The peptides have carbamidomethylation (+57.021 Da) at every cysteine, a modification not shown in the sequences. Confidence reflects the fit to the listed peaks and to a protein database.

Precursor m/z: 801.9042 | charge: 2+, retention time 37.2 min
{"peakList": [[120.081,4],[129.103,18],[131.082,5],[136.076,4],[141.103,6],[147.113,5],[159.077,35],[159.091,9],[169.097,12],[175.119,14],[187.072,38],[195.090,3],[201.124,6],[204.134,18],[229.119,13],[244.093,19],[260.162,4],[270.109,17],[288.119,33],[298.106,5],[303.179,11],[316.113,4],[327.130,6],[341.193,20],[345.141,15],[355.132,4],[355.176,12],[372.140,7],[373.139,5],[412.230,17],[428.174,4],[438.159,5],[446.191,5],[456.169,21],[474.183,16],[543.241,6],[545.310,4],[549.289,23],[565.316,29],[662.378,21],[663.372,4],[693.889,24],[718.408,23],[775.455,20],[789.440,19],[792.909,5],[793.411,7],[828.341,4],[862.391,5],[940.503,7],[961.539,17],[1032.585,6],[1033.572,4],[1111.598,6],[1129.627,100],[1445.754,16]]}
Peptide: TGEGEPAWILHAHGK
How sure: 0.99
Elemental formula: C72H107N21O21
Calculated mass: 1601.7950 Da
Share of listed intensity explained: 75%
Bonds covered: 12 of 14
Assignments: 147.113 is y1 +K, 204.134 is y2 +G, 341.193 is y3 +H, 412.230 is y4 +A, 549.289 is y5 +H, 662.378 is y6 +L, 775.455 is y7 +I, 961.539 is y8 +W, 1129.627 is y10 +PA, 565.316 is y10 2+, 159.077 is b2 +TG, 288.119 is b3 +E, 345.141 is b4 +G, 474.183 is b5 +E, 129.103 is y1-H2O, 270.109 is b3-H2O, 327.130 is b4-H2O, 456.169 is b5-H2O, 131.082 is a2, 446.191 is a5, 141.103 is PA-CO internal, 169.097 is PA internal, 187.072 is GE internal, 195.090 is HG internal, 244.093 is GEG internal, 298.106 is EGE-H2O internal, 316.113 is EGE internal, 355.176 is PAW internal, 373.139 is GEGE internal, 718.408 is PAWILH internal, 159.091 is Imm-W

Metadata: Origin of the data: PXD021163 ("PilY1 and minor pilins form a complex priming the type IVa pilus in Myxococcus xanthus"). Taxonomy: Myxococcus xanthus DK 1622. Conditions of this sample: strain: DK1622 derivative. Proteolysis was carried out with trypsin. The instrument used was Q Exactive.